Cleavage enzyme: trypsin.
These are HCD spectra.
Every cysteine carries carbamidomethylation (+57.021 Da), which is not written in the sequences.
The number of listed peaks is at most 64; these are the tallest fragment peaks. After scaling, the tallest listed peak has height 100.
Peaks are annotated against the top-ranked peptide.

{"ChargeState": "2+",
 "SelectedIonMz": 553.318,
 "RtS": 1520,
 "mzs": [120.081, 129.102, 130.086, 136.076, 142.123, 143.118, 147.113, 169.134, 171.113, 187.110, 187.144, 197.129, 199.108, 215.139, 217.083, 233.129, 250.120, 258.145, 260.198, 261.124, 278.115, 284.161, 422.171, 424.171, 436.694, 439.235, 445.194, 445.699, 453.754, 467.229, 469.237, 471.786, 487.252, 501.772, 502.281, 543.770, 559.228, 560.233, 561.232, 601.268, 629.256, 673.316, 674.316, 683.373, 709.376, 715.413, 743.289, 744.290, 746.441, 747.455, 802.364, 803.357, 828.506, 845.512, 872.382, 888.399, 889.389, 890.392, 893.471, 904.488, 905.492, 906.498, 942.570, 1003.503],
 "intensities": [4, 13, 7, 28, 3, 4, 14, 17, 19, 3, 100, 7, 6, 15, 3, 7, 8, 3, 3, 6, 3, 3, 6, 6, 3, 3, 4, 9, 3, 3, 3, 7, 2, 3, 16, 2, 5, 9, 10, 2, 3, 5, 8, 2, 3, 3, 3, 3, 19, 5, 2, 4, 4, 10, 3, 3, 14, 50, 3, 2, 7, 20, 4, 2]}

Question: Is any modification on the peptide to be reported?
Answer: No, nothing to report.

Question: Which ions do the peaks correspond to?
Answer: 147.11 y1, 260.20 y2, 746.44 y7, 845.51 y8, 942.57 y9, 471.79 y9^2+, 261.12 b2, 129.10 y1-H2O, 130.09 y1-NH3, 233.13 a2, 136.08 imm. Y

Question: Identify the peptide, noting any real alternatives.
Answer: YPVSSVNVIK
Chance of being right: 99%

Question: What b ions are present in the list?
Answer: b2.